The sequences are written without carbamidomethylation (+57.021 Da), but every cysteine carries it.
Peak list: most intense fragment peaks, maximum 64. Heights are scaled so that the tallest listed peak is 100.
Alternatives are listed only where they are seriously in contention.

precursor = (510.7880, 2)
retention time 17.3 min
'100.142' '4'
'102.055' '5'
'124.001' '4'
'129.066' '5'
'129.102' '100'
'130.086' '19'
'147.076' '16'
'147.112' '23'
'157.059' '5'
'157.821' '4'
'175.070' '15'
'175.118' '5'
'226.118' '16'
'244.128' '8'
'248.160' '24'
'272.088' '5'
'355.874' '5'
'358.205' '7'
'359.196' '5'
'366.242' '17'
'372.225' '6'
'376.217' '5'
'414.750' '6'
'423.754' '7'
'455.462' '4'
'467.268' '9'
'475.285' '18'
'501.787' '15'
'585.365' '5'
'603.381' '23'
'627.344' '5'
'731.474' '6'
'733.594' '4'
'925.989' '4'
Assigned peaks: 147.11 = y1; 248.16 = y2; 376.22 = y3; 475.29 = y4; 603.38 = y5; 731.47 = y6; 366.24 = y6^2+; 423.75 = y7^2+; 467.27 = y8^2+; 175.07 = b2; 129.10 = y1-H2O; 130.09 = y1-NH3; 358.21 = y3-H2O; 359.20 = y3-NH3; 585.37 = y5-H2O; 414.75 = y7-H2O^2+; 157.06 = b2-H2O; 272.09 = b3-H2O; 627.34 = b6-H2O; 147.08 = a2; 501.79 = prec-H2O^2+; 244.13 = internal DK; 372.23 = internal DKK
Rank 1: SSDKKVQTK, probability 0.99
Chemical formula: C42H77N13O16; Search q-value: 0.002; From protein: Non-histone chromosomal protein HMG-14 (HMGN1, P05114); Position in protein: 45-53; Order not shown by the fragments: none

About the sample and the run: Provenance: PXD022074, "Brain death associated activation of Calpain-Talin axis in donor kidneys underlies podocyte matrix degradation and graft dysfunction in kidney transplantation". The sample material stems from Homo sapiens. Sample conditions: run type: fraction series; material: kidney cortex biopsy, pooled; fraction: gel slice 21. Cleavage enzyme: trypsin. The measurements were made on Q Exactive HF.